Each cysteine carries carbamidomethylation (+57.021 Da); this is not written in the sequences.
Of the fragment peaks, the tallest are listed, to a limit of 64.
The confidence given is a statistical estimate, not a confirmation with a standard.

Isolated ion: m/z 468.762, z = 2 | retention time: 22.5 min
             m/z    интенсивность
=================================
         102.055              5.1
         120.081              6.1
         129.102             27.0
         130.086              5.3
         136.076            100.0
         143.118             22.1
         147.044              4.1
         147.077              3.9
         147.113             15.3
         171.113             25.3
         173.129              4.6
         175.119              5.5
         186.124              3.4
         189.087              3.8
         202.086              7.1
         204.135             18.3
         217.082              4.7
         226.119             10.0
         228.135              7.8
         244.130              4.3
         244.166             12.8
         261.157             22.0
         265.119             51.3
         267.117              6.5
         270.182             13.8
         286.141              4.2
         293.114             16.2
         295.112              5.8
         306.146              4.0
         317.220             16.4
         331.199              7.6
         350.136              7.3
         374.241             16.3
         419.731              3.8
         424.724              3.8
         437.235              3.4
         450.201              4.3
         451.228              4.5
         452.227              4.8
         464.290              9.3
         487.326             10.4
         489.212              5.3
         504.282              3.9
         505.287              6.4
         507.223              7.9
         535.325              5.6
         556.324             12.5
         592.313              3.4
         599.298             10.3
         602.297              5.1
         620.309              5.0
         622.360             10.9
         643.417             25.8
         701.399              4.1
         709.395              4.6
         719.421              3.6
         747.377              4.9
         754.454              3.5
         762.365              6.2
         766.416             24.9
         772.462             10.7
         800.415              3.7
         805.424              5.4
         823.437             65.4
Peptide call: LGGSSAFIGK
P(correct): 99%
Molecular formula: C42H69N11O13
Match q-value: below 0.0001
Precursor neutral mass: 935.509 Da
Ion assignments:
120.08  Imm-F
129.10  y1-H2O
130.09  y1-NH3
143.12  a2
147.11  y1
171.11  b2
186.12  y2-H2O
204.14  y2
228.14  b3
306.15  internal-SAF
317.22  y3
464.29  y4
535.33  y5
592.31  a7
602.30  b7-H2O
620.31  b7
622.36  y6
709.40  y7
766.42  y8
805.42  y9-H2O
823.44  y9
Probable second peptide in the scan: YEGVILNK, 2+, precursor 468.26. Ions: y2 261.16, b2 293.11, b3 350.14, y3 374.24, y4 487.33, y6 643.42, y7 772.46

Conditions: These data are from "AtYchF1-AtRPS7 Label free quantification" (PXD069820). Organism of origin: Arabidopsis thaliana. Total protein from 11-day-old whole seedlings, chloroform-methanol precipitation, urea lysis, DTT/iodoacetamide, overnight tryptic digestion, C18 desalting; label-free LC-MS/MS on an Orbitrap Fusion Lumos. Conditions of this sample: material: whole seedlings; time: 11 days old. Digestion of the proteins employed trypsin. The peptide ions were fragmented by HCD; the mass spectrometer was Orbitrap Fusion Lumos.